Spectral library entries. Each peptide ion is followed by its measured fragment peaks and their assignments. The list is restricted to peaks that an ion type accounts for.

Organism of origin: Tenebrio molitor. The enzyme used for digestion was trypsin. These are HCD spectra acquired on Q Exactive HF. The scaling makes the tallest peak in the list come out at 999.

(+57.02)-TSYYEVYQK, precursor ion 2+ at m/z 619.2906
129.102 240 y1-H2O
130.086 61 y1-NH3
131.082 243 a1
136.076 999 immonium Y
147.113 163 y1
201.123 19 int EV-CO
218.114 145 a2
228.098 152 b2-H2O
229.119 21 int EV
246.109 119 b2
257.160 62 y2-H2O
258.144 139 y2-NH3
263.139 27 int VY
275.171 90 y2
292.129 176 int YQ
299.138 68 int YY-CO
327.134 56 int YY
392.182 91 int YEV
438.234 226 y3
456.177 88 int YYE
537.305 122 y4
543.208 30 int SYYE
555.245 60 int YYEV
648.338 26 y5-H2O
666.347 101 y5
701.281 24 b5
812.381 26 y6-NH3
829.407 207 y6
992.474 170 y7
1079.501 81 y8
Estimated confidence: 90%

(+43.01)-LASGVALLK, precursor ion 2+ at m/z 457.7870
129.102 999 a1
130.086 132 y1-NH3
147.113 240 y1
157.097 642 b1
200.139 61 a2
228.134 198 b2
260.196 187 y2
284.197 78 int VAL
315.167 139 b3
341.218 113 int GVAL
373.279 85 y3
444.318 142 y4
600.417 155 y6
687.448 460 y7
740.465 106 y8-H2O
758.475 432 y8
Estimated confidence: 85%

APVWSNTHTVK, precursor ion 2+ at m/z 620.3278
110.072 496 immonium H
129.102 999 y1-H2O
130.087 353 y1-NH3
141.102 440 a2
147.113 656 y1
159.092 126 immonium W
169.097 707 b2
246.180 63 y2
268.165 167 b3
347.227 84 y3
484.288 84 y4
486.748 58 y8++
584.811 187 y10++
699.385 97 y6
768.403 77 y7-H2O
786.411 408 y7
954.473 127 y8-H2O
972.490 679 y8
1071.558 242 y9
Estimated confidence: 99%